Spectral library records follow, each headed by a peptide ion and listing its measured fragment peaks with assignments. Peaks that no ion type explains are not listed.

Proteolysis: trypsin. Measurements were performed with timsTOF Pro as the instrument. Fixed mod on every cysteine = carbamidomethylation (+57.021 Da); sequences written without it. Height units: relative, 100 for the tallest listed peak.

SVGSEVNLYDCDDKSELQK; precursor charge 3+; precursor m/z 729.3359
388.256 <21> (y3)
541.266 <10> (b6-H2O)
604.324 <25> (y5)
619.278 <13> (y10²⁺)
700.806 <43> (y11²⁺)
723.662 <19> (parent-NH3³⁺)
757.351 <24> (y12²⁺)
805.868 <13> (y13-NH3²⁺)
814.370 <60> (y13²⁺)
863.899 <19> (y14²⁺)
919.903 <12> (y15-NH3²⁺)
928.420 <15> (y15²⁺)
962.475 <13> (y8)
971.935 <15> (y16²⁺)
991.444 <10> (y17-H2O²⁺)
1049.973 <5> (y18²⁺)
1219.528 <13> (y10-H2O)
1237.547 <6> (y10)
1322.531 <8> (b12-NH3)
1382.569 <10> (y11-H2O)
1400.607 <22> (y11)
1513.665 <4> (y12)
1999.897 <100> (y17)
P(correct): 99%

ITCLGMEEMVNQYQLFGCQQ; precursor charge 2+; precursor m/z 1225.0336
258.110 <5> (y2-NH3)
346.118 <6> (int. GCQ)
357.160 <7> (b3-H2O)
417.152 <5> (y3-H2O)
435.165 <24> (y3)
474.177 <10> (y4-H2O)
492.185 <60> (y4)
622.221 <11> (y5-NH3)
639.258 <100> (y5)
648.318 <5> (a6)
676.316 <5> (b6)
752.339 <62> (y6)
805.361 <26> (b7)
863.375 <15> (y7-NH3)
880.396 <37> (y7)
934.390 <28> (b8)
1043.464 <18> (y8)
1065.438 <14> (b9)
1164.501 <71> (b10)
1216.014 <6> (parent-H2O²⁺)
1278.566 <9> (b11)
1285.552 <18> (y10)
1384.628 <7> (y11)
1406.628 <7> (b12)
1515.652 <5> (y12)
1697.725 <12> (b14)
P(correct): 99%

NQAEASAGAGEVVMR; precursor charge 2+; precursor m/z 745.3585
225.099 <6> (b2-H2O)
243.106 <6> (b2)
297.117 <10> (b3-NH3)
314.143 <8> (b3)
426.161 <5> (b4-NH3)
443.189 <5> (b4)
514.222 <5> (b5)
583.246 <5> (b6-H2O)
601.258 <14> (b6)
615.302 <8> (y13-H2O²⁺)
633.340 <20> (y5)
688.339 <4> (y14²⁺)
690.356 <21> (y6)
712.292 <9> (b8-NH3)
729.317 <5> (b8)
743.388 <5> (y7-H2O)
761.395 <34> (y7)
800.403 <6> (y8-H2O)
818.415 <100> (y8)
889.453 <41> (y9)
976.489 <60> (y10)
1047.528 <38> (y11)
1158.569 <11> (y12-H2O)
1176.565 <50> (y12)
1247.599 <49> (y13)
P(correct): 99%

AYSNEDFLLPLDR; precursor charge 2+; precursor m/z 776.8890
500.283 <100> (y4)
613.364 <35> (y5)
726.449 <30> (y6)
873.522 <19> (y7)
923.383 <5> (b8-NH3)
988.542 <45> (y8)
1099.589 <5> (y9-H2O)
1117.596 <8> (y9)
1231.637 <7> (y10)
1318.657 <15> (y11)
P(correct): 99%

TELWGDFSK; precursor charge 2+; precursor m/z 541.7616
203.103 <5> (a2)
231.100 <17> (b2)
359.133 <19> (int. WGD)
381.215 <14> (y3)
407.160 <6> (int. GDFS)
472.220 <3> (int. LWGD)
486.235 <4> (int. ELWG)
496.241 <18> (y4)
535.247 <3> (y5-H2O)
553.264 <46> (y5)
739.337 <100> (y6)
852.427 <31> (y7)
P(correct): 99%